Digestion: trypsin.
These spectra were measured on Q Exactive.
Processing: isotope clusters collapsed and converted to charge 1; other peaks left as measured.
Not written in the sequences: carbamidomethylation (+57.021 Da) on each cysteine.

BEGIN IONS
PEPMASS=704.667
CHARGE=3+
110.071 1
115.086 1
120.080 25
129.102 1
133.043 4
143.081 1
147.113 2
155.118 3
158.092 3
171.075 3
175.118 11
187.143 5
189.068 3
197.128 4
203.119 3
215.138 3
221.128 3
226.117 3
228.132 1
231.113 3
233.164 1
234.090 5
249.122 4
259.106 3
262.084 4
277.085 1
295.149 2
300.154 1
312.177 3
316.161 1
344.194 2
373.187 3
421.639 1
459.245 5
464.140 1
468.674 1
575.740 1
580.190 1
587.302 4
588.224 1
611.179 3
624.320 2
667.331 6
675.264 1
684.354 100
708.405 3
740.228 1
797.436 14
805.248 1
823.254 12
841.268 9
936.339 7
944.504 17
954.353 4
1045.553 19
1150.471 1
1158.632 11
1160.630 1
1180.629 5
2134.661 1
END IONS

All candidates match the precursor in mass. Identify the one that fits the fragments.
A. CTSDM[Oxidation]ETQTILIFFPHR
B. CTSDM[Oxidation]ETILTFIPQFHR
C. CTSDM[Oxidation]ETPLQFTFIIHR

B
Matched b and y ion counts: 7 for A, 15 for B and 7 for C.

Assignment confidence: confident, 99%
Peak identities:
m/z 110.071: Imm-H
m/z 120.080: Imm-F
m/z 133.043: a1
m/z 158.092: y1-17
m/z 175.118: y1
m/z 187.143: internal TI-28
m/z 197.128: internal TI-18
m/z 215.138: internal TI
m/z 221.128: internal TF-28
m/z 226.117: internal PQ
m/z 231.113: internal TF-18
m/z 234.090: a2
m/z 249.122: internal TF
m/z 262.084: b2
m/z 277.085: internal M[Oxidation]E
m/z 295.149: y2-17
m/z 312.177: y2
m/z 373.187: internal PQF
m/z 459.245: y3
m/z 464.140: b4
m/z 587.302: y4
m/z 611.179: b5
m/z 667.331: y5-17
m/z 684.354: y5
m/z 740.228: b6
m/z 797.436: y6
m/z 823.254: b7-18
m/z 841.268: b7
m/z 936.339: b8-18
m/z 944.504: y7
m/z 954.353: b8
m/z 1045.553: y8
m/z 1150.471: b10-18
m/z 1158.632: y9